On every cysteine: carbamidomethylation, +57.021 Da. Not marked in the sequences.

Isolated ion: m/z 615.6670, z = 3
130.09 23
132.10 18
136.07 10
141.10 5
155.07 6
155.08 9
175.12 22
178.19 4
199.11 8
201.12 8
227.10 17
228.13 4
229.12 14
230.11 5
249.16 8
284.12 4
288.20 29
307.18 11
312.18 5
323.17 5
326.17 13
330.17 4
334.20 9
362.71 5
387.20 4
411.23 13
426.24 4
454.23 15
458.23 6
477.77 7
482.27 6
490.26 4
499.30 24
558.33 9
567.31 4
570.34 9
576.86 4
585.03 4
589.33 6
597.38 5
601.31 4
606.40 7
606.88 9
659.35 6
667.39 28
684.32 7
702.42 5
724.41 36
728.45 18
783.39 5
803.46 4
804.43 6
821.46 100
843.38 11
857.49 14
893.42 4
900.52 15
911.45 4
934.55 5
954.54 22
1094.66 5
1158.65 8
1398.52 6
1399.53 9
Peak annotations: 175.12 (y1 +R), 288.20 (y2 +I), 499.30 (y4 +PN), 570.34 (y5 +A), 667.39 (y6 +P), 334.20 (y6++), 724.41 (y7 +G), 362.71 (y7++), 821.46 (y8 +P), 411.23 (y8++), 934.55 (y9 +L), 229.12 (b2 +VE), 330.17 (b3 +T), 458.23 (b4 +Q), 684.32 (b6 +PE), 783.39 (b7 +V), 911.45 (b8 +Q), 482.27 (y4-NH3), 804.43 (y8-NH3), 201.12 (a2), 155.08 (int(PG)), 199.11 (int(PE-CO)), 227.10 (int(PE)), 228.13 (int(VQ)), 230.11 (int(TQ)), 323.17 (int(PGPA)), 326.17 (int(PEV)), 454.23 (int(QPEV)), 567.31 (int(PEVQL))
Call: VETQPEVQLPGPAPNIR
Probability correct: 99%
Chemical formula: C81H133N23O26
Precursor mass error: -0.0 ppm
Backbone bonds with an ion: 13 of 16
Protein's organism: Mus musculus
Residues the ladder does not order: V1-E2, P5-E6, P14-N15

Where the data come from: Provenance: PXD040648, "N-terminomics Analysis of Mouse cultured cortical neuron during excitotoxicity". The biological source of the sample is Mus musculus. Sample details: strain: C57BL/6; material: primary cortical neurons (embryonic, 7 days in vitro); medium: neurobasal medium with B27; extract: N-terminal peptide enrichment (TAILS); fraction: fraction 1. Peptides were produced with trypsin as the protease. The instrument was LTQ Orbitrap, and the fragmentation method was HCD.